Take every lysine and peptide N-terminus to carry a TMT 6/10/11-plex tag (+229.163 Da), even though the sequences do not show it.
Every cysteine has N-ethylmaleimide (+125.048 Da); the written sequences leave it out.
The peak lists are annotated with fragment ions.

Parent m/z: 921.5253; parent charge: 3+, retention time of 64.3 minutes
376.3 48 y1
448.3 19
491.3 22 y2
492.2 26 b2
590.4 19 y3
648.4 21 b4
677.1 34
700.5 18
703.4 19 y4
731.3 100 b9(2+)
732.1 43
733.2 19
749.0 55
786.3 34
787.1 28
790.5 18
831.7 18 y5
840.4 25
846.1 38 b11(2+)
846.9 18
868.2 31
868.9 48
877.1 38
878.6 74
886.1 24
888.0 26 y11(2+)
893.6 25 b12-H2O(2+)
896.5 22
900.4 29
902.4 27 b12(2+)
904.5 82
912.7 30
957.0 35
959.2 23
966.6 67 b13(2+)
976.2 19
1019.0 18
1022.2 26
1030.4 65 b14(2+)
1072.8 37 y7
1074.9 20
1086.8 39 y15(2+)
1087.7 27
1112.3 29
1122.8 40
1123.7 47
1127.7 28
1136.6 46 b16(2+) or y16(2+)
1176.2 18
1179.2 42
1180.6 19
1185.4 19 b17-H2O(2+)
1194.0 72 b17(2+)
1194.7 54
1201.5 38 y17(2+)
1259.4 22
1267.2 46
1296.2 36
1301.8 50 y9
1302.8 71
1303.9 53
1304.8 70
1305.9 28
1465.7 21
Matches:
1. MMVGNNLKDTQLQQIVDK 0.99
Molecular formula: C111[13C]12H211N28[15N]3O35S2; Precursor error: +3.7 ppm; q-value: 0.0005; Organism: Mus musculus; Order not shown by the fragments: N5-L7, K8-D9, T10-Q11

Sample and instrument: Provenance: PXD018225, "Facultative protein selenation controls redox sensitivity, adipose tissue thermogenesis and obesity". The sample analysed here came from Mus musculus. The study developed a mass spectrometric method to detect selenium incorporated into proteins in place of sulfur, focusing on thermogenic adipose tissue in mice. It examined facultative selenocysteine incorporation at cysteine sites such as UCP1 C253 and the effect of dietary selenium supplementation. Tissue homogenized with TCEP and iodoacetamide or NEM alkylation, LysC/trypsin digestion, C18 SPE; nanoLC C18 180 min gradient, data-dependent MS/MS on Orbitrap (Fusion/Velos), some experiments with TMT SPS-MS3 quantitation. Enzyme used for proteolysis: trypsin. MS instrument: LTQ Orbitrap Velos | fragmentation: CID. Expect fragment mass errors of up to 0.5 m/z.